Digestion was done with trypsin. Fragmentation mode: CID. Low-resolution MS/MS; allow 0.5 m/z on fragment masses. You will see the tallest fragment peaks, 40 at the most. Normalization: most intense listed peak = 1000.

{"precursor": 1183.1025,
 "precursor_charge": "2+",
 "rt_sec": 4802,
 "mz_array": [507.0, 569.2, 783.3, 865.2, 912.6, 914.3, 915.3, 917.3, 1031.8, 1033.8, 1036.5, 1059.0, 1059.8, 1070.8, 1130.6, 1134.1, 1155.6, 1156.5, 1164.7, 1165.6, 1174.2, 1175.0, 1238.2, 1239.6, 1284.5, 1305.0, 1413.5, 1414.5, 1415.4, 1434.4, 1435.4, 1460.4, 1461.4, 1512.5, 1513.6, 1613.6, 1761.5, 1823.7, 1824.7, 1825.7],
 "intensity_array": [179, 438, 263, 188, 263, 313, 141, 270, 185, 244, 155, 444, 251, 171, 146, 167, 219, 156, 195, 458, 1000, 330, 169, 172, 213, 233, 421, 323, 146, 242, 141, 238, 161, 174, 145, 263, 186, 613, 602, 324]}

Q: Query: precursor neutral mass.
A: Take the m/z, subtract 1.00728, multiply what remains by 2, and you get 2364.190 Da.

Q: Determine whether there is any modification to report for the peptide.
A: Negative.

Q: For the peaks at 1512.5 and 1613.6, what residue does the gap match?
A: They sit 101.1 apart, and that matches threonine (T) (residue mass 101.0).

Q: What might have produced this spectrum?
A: QPQSTPLTVEEQIMTIYTGTK [almost certain, 99%]

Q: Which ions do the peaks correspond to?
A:
| m/z | ion |
|---|---|
| 569.2 | y5+ |
| 783.3 | y7+ |
| 914.3 | y8+ |
| 1155.6 | y10+ |
| 1284.5 | y11+ |
| 1413.5 | y12+ |
| 1512.5 | y13+ |
| 1613.6 | y14+ |
| 1823.7 | y16+ |
| 912.6 | y16++ |
| 1174.2 | precursor-H2O++ |
| 915.3 | y8+ iso1 |
| 1156.5 | y10+ iso1 |
| 1414.5 | y12+ iso1 |
| 1513.6 | y13+ iso1 |
| 1824.7 | y16+ iso1 |

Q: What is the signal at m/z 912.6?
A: At m/z 912.6 the ion is y16++, which denotes the last 16 residues (PLTVEEQIMTIYTGTK), charge 2+.

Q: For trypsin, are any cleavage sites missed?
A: No.